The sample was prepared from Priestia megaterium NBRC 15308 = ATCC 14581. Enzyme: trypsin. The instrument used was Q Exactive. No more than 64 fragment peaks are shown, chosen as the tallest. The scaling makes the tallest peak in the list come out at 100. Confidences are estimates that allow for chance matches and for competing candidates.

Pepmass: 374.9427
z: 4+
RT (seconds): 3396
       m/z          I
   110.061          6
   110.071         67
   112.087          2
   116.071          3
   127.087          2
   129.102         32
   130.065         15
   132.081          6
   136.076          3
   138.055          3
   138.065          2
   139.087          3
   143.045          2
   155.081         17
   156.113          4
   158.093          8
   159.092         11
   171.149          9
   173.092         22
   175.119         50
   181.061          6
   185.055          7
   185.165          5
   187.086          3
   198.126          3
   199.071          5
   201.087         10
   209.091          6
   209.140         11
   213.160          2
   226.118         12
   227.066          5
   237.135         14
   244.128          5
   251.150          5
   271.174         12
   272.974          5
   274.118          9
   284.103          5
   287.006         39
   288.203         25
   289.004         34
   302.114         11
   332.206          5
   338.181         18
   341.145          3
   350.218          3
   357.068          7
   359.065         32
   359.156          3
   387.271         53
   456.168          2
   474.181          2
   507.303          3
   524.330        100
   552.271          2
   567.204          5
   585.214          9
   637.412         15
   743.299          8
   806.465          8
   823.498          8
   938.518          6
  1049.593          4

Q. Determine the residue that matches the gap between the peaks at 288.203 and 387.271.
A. The spacing comes out at 99.068. That corresponds to valine (V), residue mass 99.068.

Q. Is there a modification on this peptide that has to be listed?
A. No.

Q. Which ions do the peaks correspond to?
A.
175.12 y1 +R
288.20 y2 +L
387.27 y3 +V
524.33 y4 +H
637.41 y5 +L
823.50 y6 +W
938.52 y7 +D
201.09 b2 +AE
158.09 y1-NH3
271.17 y2-NH3
507.30 y4-NH3
806.47 y6-NH3
1049.59 y8-NH3
173.09 a2
185.17 int(VL-CO)
209.14 int(HV-CO)
213.16 int(VL)
237.14 int(HV)
244.13 int(DK)
251.15 int(LH)
274.12 int(DW-CO)
302.11 int(DW)
350.22 int(LHV)
359.16 int(DDK)
474.18 int(DDKD)
110.07 Imm-H
112.09 Imm-R-NH3
159.09 Imm-W

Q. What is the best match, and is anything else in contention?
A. {"AEDDKDWLHVLR": "99%"}

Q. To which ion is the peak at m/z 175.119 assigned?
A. Ion: y1. m/z: 175.119. Corresponds to the last residue (R), charge 1+.

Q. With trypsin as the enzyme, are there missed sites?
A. Total missed: 1 (after K5).

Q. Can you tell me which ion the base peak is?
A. m/z 524.330 is y4: the last 4 residues (HVLR), charge 1+.

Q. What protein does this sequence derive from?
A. 2-oxoglutarate dehydrogenase E1 component (sucA, A0A0B6AC52), residues 844 to 855.